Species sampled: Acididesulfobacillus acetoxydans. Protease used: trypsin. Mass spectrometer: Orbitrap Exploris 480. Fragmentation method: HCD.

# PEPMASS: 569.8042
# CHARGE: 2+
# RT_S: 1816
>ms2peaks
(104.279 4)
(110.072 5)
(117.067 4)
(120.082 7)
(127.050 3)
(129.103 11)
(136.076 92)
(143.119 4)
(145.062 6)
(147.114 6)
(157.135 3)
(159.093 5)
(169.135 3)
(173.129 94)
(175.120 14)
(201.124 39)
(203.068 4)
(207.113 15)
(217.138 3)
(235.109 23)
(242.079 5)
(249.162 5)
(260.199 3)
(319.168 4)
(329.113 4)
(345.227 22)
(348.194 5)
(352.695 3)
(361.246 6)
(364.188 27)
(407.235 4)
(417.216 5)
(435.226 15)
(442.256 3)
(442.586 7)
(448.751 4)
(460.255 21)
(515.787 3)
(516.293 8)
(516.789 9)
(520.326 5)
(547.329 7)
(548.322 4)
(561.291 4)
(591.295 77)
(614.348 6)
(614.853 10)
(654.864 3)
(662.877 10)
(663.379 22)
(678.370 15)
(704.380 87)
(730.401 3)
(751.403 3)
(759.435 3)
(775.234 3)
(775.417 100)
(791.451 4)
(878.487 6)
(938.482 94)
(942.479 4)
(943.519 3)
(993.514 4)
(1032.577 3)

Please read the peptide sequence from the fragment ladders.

With a charge of 2+, the precursor at m/z 569.8042 amounts to 1137.594 Da as a neutral molecule.

y fragments, read from the C-terminus, starting with one water and one proton (19.018):
y1 175.120: +156.102 = R
y3 345.227: +170.107 = a gap that fits A + V, or G + L/I (order open)
y4 460.255: +115.028 = D
y5 591.295: +131.040 = M
y6 704.380: +113.085 = L/I
y7 775.417: +71.037 = A
y8 938.482: +163.065 = Y
Remaining mass between the last y ion and MH+: 200.12 = a gap that fits L/I + S, or T + V (order open)

b series, N-terminal end first, starting from the mass of a proton (1.007):
b2 201.124: +200.117 = a gap that fits L/I + S, or T + V (order open)
b3 364.188: +163.064 = Y
b4 435.226: +71.038 = A

Together the steps give (200.117 Da)YALMD(170.107 Da)R, with each open stretch written as its mass. Leu and Ile weigh the same, so both are written L.

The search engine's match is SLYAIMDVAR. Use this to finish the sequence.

Gap 200.117 -> SL (200.116)
Gap 170.107 -> VA (170.106)
Calculated mass 1137.585 Da; observed 1137.594 Da.

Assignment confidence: firm, 99%
Marked peaks:
136.076 → imm Y
173.129 → a2+
175.120 → y1+
201.124 → b2+
207.113 → int(YA-CO)
235.109 → int(YA)
345.227 → y3+
348.194 → int(LYA)
352.695 → y6++
364.188 → b3+
407.235 → a4+
417.216 → b4-H2O+
435.226 → b4+
460.255 → y4+
561.291 → parent-NH3++
591.295 → y5+
704.380 → y6+
775.417 → y7+
938.482 → y8+
Looks chimeric with: GSDSIMWTLK [z=2] - b2+ 145.062, y1+ 147.114, y2+ 260.199, y3+ 361.246, y4+ 547.329, y5+ 678.370, y6+ 791.451, y7+ 878.487, y8+ 993.514